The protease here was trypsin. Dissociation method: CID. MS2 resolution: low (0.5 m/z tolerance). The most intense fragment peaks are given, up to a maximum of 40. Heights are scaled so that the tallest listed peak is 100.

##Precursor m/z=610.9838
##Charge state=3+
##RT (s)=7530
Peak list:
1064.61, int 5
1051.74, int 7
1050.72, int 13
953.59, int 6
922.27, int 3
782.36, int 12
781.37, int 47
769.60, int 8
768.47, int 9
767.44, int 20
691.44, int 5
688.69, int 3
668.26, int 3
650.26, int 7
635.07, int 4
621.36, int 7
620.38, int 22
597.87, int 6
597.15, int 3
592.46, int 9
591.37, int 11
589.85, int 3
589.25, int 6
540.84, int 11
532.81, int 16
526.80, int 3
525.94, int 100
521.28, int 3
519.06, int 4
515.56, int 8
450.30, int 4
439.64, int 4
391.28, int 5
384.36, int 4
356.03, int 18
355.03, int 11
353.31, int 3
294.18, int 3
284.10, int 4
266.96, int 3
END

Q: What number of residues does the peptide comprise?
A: 16 residues.

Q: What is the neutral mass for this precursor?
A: It comes to 1829.930 Da, via (m/z − 1.00728) × 3.

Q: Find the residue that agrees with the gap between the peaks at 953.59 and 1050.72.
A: Delta = 97.13; match: proline (P) (residue mass 97.05).

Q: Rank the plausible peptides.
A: LHNGVEMPWFGLGVFK
Estimated confidence: 99%
Also possible: none found

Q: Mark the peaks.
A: y9++ at 525.94; b7+ at 781.37; y6+ at 620.38; y7+ at 767.44; b9++ at 532.81; y9+ at 1050.72; b7+ 13C at 782.36; y10++ at 591.37; y7+ 13C at 768.47; b6+ at 650.26; y9+ 13C at 1051.74; y6+ 13C at 621.36; y8+ at 953.59; b12++ at 691.44; b7++ at 391.28; b9+ at 1064.61; b8++ at 439.64; y7++ at 384.36; y4+ at 450.30; b11++ at 635.07; b5+ at 521.28; y2+ at 294.18

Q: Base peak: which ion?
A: Identity of m/z 525.94: y9++ - the last 9 residues (PWFGLGVFK), charge 2+.

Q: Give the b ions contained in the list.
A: b5, b6, b7, b8, b9, b11 and b12.

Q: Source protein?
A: Glyoxal reductase (yvgN, O32210), residues 11 to 26.